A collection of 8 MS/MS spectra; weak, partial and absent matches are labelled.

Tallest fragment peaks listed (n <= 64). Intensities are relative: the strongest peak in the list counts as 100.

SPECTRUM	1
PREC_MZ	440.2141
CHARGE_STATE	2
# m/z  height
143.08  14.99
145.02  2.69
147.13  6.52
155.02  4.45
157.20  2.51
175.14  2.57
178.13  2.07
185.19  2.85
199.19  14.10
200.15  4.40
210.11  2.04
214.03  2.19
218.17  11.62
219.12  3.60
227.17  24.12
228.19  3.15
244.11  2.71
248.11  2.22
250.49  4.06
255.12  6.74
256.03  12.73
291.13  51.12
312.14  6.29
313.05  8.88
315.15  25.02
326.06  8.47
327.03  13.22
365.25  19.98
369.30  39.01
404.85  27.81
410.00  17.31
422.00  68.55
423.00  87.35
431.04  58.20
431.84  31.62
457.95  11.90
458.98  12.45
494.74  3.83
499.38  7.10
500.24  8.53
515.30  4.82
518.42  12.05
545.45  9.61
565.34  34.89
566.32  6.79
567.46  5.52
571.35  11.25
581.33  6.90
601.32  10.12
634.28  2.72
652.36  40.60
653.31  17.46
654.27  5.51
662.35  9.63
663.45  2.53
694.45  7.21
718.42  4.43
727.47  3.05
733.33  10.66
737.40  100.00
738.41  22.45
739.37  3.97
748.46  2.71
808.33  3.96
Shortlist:
* AAD(cam)EAFAK, strong, 90%
Chemical formula: C38H58N10O14 | Precursor mass error: +0.3 ppm | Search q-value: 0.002 | Observed mass: 878.414 Da
Assignments: 737.40 [y6], 431.04 [parent-H2O(2+)], 369.30 [y6(2+)], 565.34 [y5], 404.85 [y7(2+)], 315.15 [b3], 738.41 [y6 iso1], 365.25 [y3], 143.08 [b2], 218.17 [y2], 733.33 [b7], 662.35 [b6], 566.32 [y5 iso1], 147.13 [y1], 515.30 [b5], 808.33 [y7], 634.28 [a6], 663.45 [b6 iso1]

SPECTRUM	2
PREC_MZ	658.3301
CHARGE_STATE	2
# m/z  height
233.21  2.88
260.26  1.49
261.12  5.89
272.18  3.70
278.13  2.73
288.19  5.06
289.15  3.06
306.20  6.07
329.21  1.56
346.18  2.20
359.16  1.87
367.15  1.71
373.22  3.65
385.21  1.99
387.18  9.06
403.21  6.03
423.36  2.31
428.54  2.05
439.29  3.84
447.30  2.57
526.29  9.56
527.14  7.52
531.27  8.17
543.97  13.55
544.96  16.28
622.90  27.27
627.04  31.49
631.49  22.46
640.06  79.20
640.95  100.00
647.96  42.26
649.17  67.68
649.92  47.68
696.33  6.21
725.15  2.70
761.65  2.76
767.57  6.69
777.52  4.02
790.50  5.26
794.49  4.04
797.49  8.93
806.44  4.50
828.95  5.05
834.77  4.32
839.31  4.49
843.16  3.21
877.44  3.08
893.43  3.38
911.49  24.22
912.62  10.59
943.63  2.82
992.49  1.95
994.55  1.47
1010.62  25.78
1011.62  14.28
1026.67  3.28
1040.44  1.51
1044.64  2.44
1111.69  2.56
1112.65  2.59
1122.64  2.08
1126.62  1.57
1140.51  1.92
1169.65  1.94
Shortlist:
* (cam)-FTVNTGISYEK, strong, 85%
Chemical formula: C59H90N14O20 | Precursor mass error: +0.0 ppm | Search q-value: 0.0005 | Observed mass: 1314.646 Da
Assignments: 649.17 [parent-H2O(2+)], 1010.62 [y9], 911.49 [y8], 1011.62 [y9 iso1], 912.62 [y8 iso1], 526.29 [y4], 387.18 [b3-H2O], 797.49 [y7], 696.33 [y6], 306.20 [b2], 790.50 [b7], 288.19 [b2-H2O], 439.29 [y3], 893.43 [y8-H2O], 877.44 [b8], 278.13 [a2], 1111.69 [y10], 1169.65 [b10]

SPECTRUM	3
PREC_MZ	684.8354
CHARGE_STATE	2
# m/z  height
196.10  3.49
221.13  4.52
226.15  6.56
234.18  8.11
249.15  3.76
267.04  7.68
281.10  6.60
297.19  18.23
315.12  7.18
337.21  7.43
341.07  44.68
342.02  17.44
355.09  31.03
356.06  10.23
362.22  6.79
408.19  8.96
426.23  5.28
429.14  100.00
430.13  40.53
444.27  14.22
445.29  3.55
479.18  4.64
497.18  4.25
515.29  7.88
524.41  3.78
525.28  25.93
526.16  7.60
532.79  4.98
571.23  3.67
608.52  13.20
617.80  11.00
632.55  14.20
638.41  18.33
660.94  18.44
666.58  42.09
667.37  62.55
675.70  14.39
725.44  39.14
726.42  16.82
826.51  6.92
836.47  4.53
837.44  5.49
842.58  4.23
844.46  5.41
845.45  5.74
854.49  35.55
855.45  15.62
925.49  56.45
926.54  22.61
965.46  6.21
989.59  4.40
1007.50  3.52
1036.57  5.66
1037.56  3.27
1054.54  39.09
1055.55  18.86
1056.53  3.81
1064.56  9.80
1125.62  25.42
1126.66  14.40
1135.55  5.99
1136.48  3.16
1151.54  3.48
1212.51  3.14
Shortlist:
* (fo)-SKAEAESLYQSK, weak, 55%
* S(fo)KAEAESLYQSK, very weak, 25%
Observed mass: 1367.656 Da
Assignments (first sequence): 925.49 [y8], 725.44 [y6], 1054.54 [y9], 854.49 [y7], 525.28 [y4], 1125.62 [y10], 926.54 [y8 iso1], 1055.55 [y9 iso1], 638.41 [y5], 297.19 [b3-H2O], 726.42 [y6 iso1], 855.45 [y7 iso1], 1126.66 [y10 iso1], 675.70 [parent-H2O(2+)], 444.27 [b4], 234.18 [y2], 515.29 [b5], 526.16 [y4 iso1], 315.12 [b3], 826.51 [b8-H2O], 362.22 [y3], 226.15 [b2-H2O], 1135.55 [b10], 1036.57 [y9-H2O], 837.44 [y7-NH3], 844.46 [b8], 426.23 [b4-H2O], 836.47 [y7-H2O], 989.59 [b9-H2O], 445.29 [b4 iso1], 1007.50 [b9], 1136.48 [b10 iso1]

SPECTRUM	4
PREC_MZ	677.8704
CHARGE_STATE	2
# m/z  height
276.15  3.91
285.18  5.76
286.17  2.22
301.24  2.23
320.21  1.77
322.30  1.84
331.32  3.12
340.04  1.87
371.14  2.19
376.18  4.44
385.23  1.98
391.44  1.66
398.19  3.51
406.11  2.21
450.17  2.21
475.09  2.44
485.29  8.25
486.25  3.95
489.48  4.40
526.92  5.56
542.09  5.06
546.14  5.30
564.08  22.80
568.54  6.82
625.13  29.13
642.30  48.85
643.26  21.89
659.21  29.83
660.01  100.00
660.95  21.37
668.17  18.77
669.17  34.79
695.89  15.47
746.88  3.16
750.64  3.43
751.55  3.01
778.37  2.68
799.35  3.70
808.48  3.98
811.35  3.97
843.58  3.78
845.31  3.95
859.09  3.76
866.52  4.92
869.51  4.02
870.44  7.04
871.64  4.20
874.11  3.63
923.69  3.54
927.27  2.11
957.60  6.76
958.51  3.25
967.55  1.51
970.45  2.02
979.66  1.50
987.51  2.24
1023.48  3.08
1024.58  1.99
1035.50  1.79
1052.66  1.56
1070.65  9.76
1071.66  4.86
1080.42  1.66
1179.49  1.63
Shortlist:
* (cam)-VQLSGNPILGDGK, weak, 40%
Observed mass: 1353.726 Da
Assignments: 669.17 [parent-H2O(2+)], 1070.65 [y11], 485.29 [b4], 870.44 [y9], 957.60 [y10], 285.18 [b2], 866.52 [b8], 1071.66 [y11 iso1], 376.18 [y4], 871.64 [y9 iso1], 958.51 [y10 iso1], 301.24 [y3-H2O], 979.66 [b9]

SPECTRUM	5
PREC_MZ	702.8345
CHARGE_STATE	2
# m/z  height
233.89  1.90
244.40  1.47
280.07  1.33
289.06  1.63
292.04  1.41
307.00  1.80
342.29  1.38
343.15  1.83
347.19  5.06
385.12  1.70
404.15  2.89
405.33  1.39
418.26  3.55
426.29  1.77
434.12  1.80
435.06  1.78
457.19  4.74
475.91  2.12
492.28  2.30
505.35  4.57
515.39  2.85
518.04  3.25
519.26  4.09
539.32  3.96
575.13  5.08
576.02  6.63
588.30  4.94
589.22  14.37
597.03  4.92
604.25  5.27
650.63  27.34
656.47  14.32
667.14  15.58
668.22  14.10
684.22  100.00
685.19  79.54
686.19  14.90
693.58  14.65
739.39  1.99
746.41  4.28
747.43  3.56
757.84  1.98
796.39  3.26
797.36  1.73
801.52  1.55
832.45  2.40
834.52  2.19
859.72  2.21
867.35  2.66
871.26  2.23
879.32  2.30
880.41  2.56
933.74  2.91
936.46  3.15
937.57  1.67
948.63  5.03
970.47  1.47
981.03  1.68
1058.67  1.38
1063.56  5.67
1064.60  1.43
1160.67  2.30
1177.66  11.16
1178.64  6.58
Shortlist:
* NINDNN(deam)DVSASLK, strong, 90%
Chemical formula: C56H93N17O25 | Precursor mass error: +1.1 ppm | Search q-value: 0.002 | Observed mass: 1403.654 Da
Assignments: 693.58 [parent-H2O(2+)], 589.22 [y11(2+)], 1177.66 [y11], 1178.64 [y11 iso1], 1063.56 [y10], 604.25 [y6], 347.19 [y3], 948.63 [y9], 457.19 [b4], 505.35 [y5], 418.26 [y4], 1160.67 [y11-NH3], 834.52 [y8], 1064.60 [y10 iso1]

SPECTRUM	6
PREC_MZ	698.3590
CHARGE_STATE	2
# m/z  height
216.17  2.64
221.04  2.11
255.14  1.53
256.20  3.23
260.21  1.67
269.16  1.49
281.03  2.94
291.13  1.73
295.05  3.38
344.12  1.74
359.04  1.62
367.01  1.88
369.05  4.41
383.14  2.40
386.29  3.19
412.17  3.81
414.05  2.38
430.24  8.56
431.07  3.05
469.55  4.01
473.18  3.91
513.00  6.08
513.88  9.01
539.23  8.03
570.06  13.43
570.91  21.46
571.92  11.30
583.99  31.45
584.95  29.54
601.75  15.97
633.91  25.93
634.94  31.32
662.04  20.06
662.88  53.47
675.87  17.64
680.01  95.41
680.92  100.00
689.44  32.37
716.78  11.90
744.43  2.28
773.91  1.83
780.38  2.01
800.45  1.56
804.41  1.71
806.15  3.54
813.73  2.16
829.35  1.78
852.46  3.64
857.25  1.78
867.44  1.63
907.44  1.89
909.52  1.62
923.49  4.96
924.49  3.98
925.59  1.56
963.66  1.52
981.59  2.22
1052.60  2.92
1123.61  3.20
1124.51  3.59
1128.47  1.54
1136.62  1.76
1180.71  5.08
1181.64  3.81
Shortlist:
* (cam)-SKAEAEALYQTK, very weak, 30%
* SK(cam)AEAEALYQTK, very weak, 5%
Observed mass: 1394.703 Da
Assignments (first sequence): 689.44 [parent-H2O(2+)], 539.23 [y4], 923.49 [y8], 473.18 [b4], 852.46 [y7], 256.20 [b2-NH3], 1123.61 [y10], 1052.60 [y9], 744.43 [b7]

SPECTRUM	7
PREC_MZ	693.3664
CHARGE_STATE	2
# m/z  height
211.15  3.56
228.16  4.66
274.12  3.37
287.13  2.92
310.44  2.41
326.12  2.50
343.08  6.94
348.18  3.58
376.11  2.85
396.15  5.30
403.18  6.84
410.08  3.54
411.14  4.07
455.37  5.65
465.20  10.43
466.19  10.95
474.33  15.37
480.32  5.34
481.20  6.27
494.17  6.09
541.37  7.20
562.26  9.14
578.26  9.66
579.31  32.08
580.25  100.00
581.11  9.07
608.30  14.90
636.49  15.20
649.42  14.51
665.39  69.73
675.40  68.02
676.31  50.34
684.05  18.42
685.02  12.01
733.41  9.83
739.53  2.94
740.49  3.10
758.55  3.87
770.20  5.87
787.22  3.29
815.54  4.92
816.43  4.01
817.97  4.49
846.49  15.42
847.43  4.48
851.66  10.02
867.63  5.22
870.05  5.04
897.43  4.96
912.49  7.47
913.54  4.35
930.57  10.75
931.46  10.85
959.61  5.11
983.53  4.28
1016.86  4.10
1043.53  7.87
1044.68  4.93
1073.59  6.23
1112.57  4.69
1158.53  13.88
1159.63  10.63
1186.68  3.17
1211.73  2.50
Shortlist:
* NLDLDS(fo)IIAEVR, strong, 85%
Chemical formula: C59H100N16O22 | Precursor mass error: -1.1 ppm | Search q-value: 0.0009 | Observed mass: 1384.718 Da
Assignments: 580.25 [y10(2+)], 474.33 [y4], 636.49 [y11(2+)], 1158.53 [y10], 466.19 [y8(2+)], 930.57 [y8], 1159.63 [y10 iso1], 1043.53 [y9], 343.08 [b3], 403.18 [y3], 1044.68 [y9 iso1], 815.54 [y7], 1112.57 [b10], 228.16 [b2], 983.53 [b9], 211.15 [b2-NH3], 274.12 [y2], 326.12 [b3-NH3], 1211.73 [b11]

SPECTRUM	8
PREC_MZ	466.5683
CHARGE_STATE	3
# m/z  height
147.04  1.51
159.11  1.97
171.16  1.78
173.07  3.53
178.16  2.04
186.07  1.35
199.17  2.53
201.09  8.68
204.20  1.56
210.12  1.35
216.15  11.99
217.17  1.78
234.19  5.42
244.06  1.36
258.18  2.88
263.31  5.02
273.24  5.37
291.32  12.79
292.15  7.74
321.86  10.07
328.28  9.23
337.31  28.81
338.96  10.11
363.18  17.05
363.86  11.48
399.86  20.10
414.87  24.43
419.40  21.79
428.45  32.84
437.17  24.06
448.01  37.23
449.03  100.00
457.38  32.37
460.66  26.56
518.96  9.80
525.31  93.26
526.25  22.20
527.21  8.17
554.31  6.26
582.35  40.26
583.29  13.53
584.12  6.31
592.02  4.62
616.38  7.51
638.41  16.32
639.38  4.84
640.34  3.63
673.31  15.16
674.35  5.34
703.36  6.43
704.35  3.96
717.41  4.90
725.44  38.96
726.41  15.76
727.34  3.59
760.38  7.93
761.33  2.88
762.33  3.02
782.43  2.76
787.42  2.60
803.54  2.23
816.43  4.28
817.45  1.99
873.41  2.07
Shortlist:
* SKAE(cam)AESLYQSK, very weak, 30%
* (cam)-SKAEAESLYQSK, very weak, 20%
* SKAEAE(cam)SLYQSK, very weak, 15%
* SK(cam)AEAESLYQSK, very weak, 5%
Observed mass: 1396.683 Da
Assignments (first sequence): 525.31 [y4], 725.44 [y6], 337.31 [b6(2+)], 460.66 [parent-H2O(3+)], 437.17 [b8(2+)], 363.18 [y6(2+)], 638.41 [y5], 726.41 [y6 iso1], 673.31 [b6], 216.15 [b2], 518.96 [b9(2+)], 328.28 [b6-H2O(2+)], 760.38 [b7], 234.19 [y2], 674.35 [b6 iso1], 263.31 [y4(2+)], 639.38 [y5 iso1], 592.02 [y10(2+)], 761.33 [b7 iso1], 199.17 [b2-NH3], 873.41 [b8]

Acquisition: In terms of species, the sample is from Saccharomyces cerevisiae. Protease for the digest: trypsin. The mass spectrometer was Orbitrap Fusion. MS2 resolution: low (0.5 m/z tolerance).